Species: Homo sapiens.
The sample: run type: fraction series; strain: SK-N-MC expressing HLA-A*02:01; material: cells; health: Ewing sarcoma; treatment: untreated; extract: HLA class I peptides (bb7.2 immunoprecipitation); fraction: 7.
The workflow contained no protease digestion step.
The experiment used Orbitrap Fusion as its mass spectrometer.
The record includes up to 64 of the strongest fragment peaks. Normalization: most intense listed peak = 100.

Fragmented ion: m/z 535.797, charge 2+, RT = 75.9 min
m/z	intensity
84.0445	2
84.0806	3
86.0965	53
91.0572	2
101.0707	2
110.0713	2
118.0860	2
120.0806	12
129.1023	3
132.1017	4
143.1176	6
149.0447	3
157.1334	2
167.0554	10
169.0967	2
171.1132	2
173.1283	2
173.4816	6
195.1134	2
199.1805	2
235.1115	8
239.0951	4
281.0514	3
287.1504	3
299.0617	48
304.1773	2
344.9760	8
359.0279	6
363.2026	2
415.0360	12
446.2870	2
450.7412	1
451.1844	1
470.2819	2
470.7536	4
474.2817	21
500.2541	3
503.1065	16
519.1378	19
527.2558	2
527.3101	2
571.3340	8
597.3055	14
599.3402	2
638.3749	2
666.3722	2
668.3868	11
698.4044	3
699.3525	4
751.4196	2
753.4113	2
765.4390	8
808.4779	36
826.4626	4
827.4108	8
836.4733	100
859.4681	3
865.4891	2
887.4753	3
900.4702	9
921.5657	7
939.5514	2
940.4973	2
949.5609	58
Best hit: GLFRPPPALC, probability 99%
Modifications: none
Calculated mass: 1069.5743 Da
Explained intensity: 63%
From protein: ProSAAS (PCSK1N, Q9UHG2)
Residues: 24-33
Taxon: Homo sapiens
Measured neutral mass: 1069.579 Da
Order taken from the database: G1-L2
Peaks accounted for:
- 235.1115: y2 +LC
- 500.2541: y5 +PPA
- 597.3055: y6 +P
- 753.4113: y7 +R
- 900.4702: y8 +F
- 450.7412: y8^2
- 171.1132: b2 +GL
- 474.2817: b4 +FR
- 571.3340: b5 +P
- 668.3868: b6 +P
- 765.4390: b7 +P
- 836.4733: b8 +A
- 949.5609: b9 +L
- 143.1176: a2
- 446.2870: a4
- 808.4779: a8
- 921.5657: a9
- 169.0967: internal PA
- 195.1134: internal PP
- 304.1773: internal FR
- 363.2026: internal PPPA
- 86.0965: imm L/I
- 120.0806: imm F